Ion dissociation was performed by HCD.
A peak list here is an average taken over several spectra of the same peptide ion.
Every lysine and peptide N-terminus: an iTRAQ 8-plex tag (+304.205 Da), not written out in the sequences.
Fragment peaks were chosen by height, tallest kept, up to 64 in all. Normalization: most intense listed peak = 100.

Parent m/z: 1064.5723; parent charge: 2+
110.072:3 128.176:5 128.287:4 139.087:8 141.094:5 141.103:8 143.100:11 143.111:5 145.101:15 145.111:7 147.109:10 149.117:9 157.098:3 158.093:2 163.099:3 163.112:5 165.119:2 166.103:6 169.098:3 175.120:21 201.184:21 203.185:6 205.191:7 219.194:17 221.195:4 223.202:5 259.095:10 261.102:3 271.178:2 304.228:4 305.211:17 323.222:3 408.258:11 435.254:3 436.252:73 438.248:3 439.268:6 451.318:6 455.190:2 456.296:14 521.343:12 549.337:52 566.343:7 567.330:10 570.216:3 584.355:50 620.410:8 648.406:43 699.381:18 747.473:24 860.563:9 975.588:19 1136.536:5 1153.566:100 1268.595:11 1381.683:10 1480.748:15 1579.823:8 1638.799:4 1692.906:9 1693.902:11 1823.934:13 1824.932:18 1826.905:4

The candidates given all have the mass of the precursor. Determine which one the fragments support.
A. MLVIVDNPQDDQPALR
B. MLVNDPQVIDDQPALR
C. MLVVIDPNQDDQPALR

Option C.

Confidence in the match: 0.99
Peak annotations:
141.103  int PA-CO
158.093  y1-NH3
169.098  int PA
175.120  y1
271.178  y2-NH3
305.211  whole tag
408.258  a1
436.252  b1
439.268  y4-NH3
455.190  int DPNQ
456.296  y4
521.343  a2
549.337  b2
567.330  y5-NH3
570.216  int PNQDD
584.355  y5
620.410  a3
648.406  b3
699.381  y6
747.473  b4
860.563  b5
975.588  b6
1136.536  y10-NH3
1153.566  y10
1268.595  y11
1381.683  y12
1480.748  y13
1579.823  y14
1692.906  y15
1693.902  y15+i
1823.934  b14-NH3
1824.932  b14-NH3+i